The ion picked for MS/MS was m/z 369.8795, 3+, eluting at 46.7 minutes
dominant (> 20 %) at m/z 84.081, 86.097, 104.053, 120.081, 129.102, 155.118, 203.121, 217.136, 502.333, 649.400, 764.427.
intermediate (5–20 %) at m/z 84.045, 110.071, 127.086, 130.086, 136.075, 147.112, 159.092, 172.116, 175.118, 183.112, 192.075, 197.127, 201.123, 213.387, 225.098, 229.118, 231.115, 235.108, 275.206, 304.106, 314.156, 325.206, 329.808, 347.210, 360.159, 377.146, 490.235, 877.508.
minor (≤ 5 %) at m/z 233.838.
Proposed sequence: VMLDFGGLKK
Confidence in the match: very high, 99%
Close rivals: -
Modifications: none
Theoretical neutral mass: 1106.6158 Da
Order taken from the database: V1-M2, G6-L8
Peak identities: 84.08 imm K-NH3 | 86.10 imm L/I | 104.05 imm M | 120.08 imm F | 129.10 y1-H2O | 130.09 y1-NH3 | 147.11 y1 | 201.12 int LD-CO | 203.12 a2 | 229.12 int LD | 231.12 b2 | 275.21 y2 | 325.21 y6++ | 360.16 int MLD | 377.15 int DFGG | 502.33 y5 | 649.40 y6 | 764.43 y7 | 877.51 y8

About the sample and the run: Sampled organism(s): Maribacter sp. MAR_2009_72. Sample conditions: strain: MAR_2009_72 (DSM 29384); material: cells; medium: HaHa_100V with 0.3 g/L casamino acids; treatment: galactose; dose: 2 g/L; time: harvest at OD600 0.25. The protease used was trypsin. MS2 spectra: HCD, acquired on Q Exactive HF.